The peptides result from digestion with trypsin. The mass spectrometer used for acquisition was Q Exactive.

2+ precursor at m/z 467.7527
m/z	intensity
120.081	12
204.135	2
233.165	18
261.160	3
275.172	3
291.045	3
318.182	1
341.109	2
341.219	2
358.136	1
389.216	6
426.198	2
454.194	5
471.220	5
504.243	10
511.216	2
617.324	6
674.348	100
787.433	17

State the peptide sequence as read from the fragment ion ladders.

Neutral mass 933.491 Da (precursor m/z 467.7527, 2+).

Stepping through the y ions from the C-terminus, beginning from water plus a proton (19.018):
y2 204.135: +185.117 = perhaps G + K (order unknown)
y3 275.172: +71.037 = A
y4 389.216: +114.044 = N
y5 504.243: +115.027 = D
y6 617.324: +113.081 = L/I
y7 674.348: +57.024 = G
y8 787.433: +113.085 = L/I
From the final y ion to the full peptide (MH+): 147.07 = F

b series | from N-terminus | start H+ (1.007):
b2 261.160: +260.153 = perhaps F + L/I (order unknown)
b3 318.182: +57.022 = G

The steps fix FLGLDNA[185.117 Da], where a mass stands for residues that they leave open. Leu and Ile weigh the same, so both are written L.

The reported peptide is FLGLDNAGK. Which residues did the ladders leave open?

Gap 185.117 -> GK (185.116)
Calculated mass 933.492 Da; observed 933.491 Da.

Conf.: very strong, 99%
Fragment annotation: imm F (120.081) | y2 (204.135) | a2 (233.165) | b2 (261.160) | y3 (275.172) | b3 (318.182) | int. DNAG (358.136) | y4 (389.216) | y5 (504.243) | y6 (617.324) | y7 (674.348) | y8 (787.433)